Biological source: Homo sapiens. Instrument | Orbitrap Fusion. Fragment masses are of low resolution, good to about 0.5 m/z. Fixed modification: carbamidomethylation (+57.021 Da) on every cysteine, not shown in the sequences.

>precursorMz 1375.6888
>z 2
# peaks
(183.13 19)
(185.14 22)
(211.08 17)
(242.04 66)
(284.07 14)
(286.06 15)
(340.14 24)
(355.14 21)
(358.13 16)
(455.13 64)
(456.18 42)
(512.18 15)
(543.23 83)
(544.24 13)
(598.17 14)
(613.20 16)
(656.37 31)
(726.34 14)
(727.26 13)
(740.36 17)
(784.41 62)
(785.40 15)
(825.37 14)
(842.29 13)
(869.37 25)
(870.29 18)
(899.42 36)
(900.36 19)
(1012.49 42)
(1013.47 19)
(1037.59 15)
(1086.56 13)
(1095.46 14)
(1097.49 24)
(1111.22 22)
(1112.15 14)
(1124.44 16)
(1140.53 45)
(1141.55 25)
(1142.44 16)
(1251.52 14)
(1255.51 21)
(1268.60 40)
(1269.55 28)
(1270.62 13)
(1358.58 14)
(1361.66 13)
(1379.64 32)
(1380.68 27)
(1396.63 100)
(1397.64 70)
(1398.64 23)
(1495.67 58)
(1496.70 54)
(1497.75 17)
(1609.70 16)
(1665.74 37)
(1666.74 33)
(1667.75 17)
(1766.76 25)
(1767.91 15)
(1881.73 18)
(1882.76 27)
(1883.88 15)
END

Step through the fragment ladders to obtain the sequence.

Precursor at m/z 1375.6888 and 2+, hence neutral mass 2749.363 Da.

Reading the y ions from the C-terminus, with water plus a proton (19.018) as the start:
y? 185.14: +166.12 = an unread stretch
y? 242.04: +56.90 = G
y? 355.14: +113.10 = L/I
y? 543.23: +188.09 = a gap (could be G + M, or S + T, in either order)
y? 656.37: +113.14 = L/I
y? 784.41: +128.04 = K/Q
y? 899.42: +115.01 = D
y? 1012.49: +113.07 = L/I
y? 1140.53: +128.04 = K/Q
y? 1268.60: +128.07 = K/Q
y? 1396.63: +128.03 = K/Q
y? 1495.67: +99.04 = V
y? 1665.74: +170.07 = a gap (could be A + V, or G + L/I, in either order)
y? 1766.76: +101.02 = T
What is left from the last y ion to MH+: 983.61 = an unread stretch

b series, N-terminal end first, starting from the mass of a proton (1.007):
b? 286.06: +285.05 = a gap (could be E + R, or V + W, in either order)
b? 740.36: +454.30 = an unread stretch
b? 869.37: +129.01 = E
b? 1142.44: +273.07 = a gap (could be C(+57.02) + L/I, or S + W, in either order)
b? 1255.51: +113.07 = L/I

Across the two ladders, b 869.37 to the complement of y 1766.76: 115.25 = D
Across the two ladders, b 1142.44 to the complement of y 1665.74: 56.80 = G

Combined: [gap 285.05][gap 454.30]EDTGLV(K/Q)(K/Q)(K/Q)LD(K/Q)L[gap 188.09]LG[gap 166.12]. These steps give only the mass of each gap. Read L as L or I.

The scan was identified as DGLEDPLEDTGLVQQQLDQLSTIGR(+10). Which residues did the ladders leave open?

DGL weighs 285.132, for the gap of 285.05.
EDPL weighs 454.206, for the gap of 454.30.
ST weighs 188.080, for the gap of 188.09.
R(+10) weighs 166.109, for the gap of 166.12.
Its calculated mass is 2749.365 Da, and the precursor gives 2749.363.

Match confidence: secure
Ions assigned: 185.14 y1, 242.04 y2, 355.14 y3, 543.23 y5, 656.37 y6, 784.41 y7, 899.42 y8, 1012.49 y9, 1140.53 y10, 1268.60 y11, 1396.63 y12, 1495.67 y13, 1665.74 y15, 1766.76 y16, 1111.22 y20^2, 286.06 b3, 740.36 b7, 869.37 b8, 1142.44 b11, 1255.51 b12, 1251.52 y11-NH3, 1379.64 y12-NH3, 512.18 b5-H2O, 1124.44 b11-H2O, 544.24 y5 isotope, 785.40 y7 isotope, 870.29 b8 isotope, 900.36 y8 isotope, 1013.47 y9 isotope, 1141.55 y10 isotope, 1269.55 y11 isotope, 1380.68 y12-NH3 isotope, 1397.64 y12 isotope, 1496.70 y13 isotope, 1666.74 y15 isotope, 1767.91 y16 isotope